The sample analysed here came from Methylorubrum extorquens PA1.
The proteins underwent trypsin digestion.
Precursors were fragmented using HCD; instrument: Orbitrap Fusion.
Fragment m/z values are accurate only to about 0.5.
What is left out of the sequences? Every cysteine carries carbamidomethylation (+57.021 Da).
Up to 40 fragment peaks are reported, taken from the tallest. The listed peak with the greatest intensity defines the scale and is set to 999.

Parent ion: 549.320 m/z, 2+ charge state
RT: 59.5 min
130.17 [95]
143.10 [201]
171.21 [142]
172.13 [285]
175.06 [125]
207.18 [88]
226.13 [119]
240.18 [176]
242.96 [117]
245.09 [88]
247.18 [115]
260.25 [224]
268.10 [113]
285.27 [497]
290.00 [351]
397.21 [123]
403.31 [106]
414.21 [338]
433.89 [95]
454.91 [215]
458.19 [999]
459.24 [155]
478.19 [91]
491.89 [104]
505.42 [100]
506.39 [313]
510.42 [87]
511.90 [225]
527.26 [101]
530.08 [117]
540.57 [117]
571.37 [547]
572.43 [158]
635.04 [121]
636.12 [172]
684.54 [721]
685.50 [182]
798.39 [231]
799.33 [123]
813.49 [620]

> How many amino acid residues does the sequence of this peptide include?
10 residues long.

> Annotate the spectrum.
172.13 (b(2)); 175.06 (y(1)); 245.09 (y(2)-17); 268.10 (b(3)-17); 285.27 (b(3)); 397.21 (b(4)-17); 414.21 (b(4)); 458.19 (y(4)); 459.24 (y(4) isotope); 527.26 (b(5)); 540.57 (p-18^2+); 571.37 (y(5)); 572.43 (y(5) isotope); 684.54 (y(6)); 685.50 (y(6) isotope); 813.49 (y(7))

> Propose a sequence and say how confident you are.
NGLEIIPVSR
Assignment confidence: very strong, 99%

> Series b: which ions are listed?
b2, b3, b4 and b5.

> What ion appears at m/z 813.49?
What appears at m/z 813.49 is y(7), namely the last 7 residues (EIIPVSR), charge 1+.

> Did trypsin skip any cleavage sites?
Zero missed sites.